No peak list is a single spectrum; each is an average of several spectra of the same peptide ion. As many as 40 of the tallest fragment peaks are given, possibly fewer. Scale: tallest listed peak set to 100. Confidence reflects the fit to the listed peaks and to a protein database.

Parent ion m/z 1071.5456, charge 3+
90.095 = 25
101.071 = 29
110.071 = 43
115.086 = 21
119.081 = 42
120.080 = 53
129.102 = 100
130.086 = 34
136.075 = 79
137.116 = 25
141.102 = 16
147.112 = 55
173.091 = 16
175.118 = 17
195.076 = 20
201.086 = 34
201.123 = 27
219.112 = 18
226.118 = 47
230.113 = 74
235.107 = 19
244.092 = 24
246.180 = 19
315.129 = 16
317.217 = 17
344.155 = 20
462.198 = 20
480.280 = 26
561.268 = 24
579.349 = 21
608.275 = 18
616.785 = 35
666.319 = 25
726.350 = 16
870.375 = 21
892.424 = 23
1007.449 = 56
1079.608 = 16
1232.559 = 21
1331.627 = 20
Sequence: TQNYQTRDPQVFAAGDIVEGDKTVVYAVK
Confidence in the match: very likely
Also possible: nothing close
PTMs: none; Chemical formula: C142H222N38O47; Monoisotopic mass: 3211.6150 Da; Explained intensity: 72%; Protein match: NAD-dependent dihydropyrimidine dehydrogenase subunit PreT (preT, P76440); Residues: 365-393; Taxon: Escherichia coli
Ions assigned: y1 147.112, y2 246.180, y3 317.217, y4 480.280, y5 579.349, y10 1079.608, b2 230.113, b3 344.155, b7 892.424, b8 1007.449, b10 1232.559, b10++ 616.785, b11 1331.627, b11++ 666.319, y1-H2O 129.102, y1-NH3 130.086, b10-NH3++ 608.275, internal TV 201.123, internal FA 219.112, internal PQ 226.118, internal YA 235.107, internal AGD 244.092, internal AAGD 315.129, imm(Q) 101.071, imm(F) 120.080, imm(Y) 136.075

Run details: Derived from Escherichia coli. Precursors were fragmented using HCD.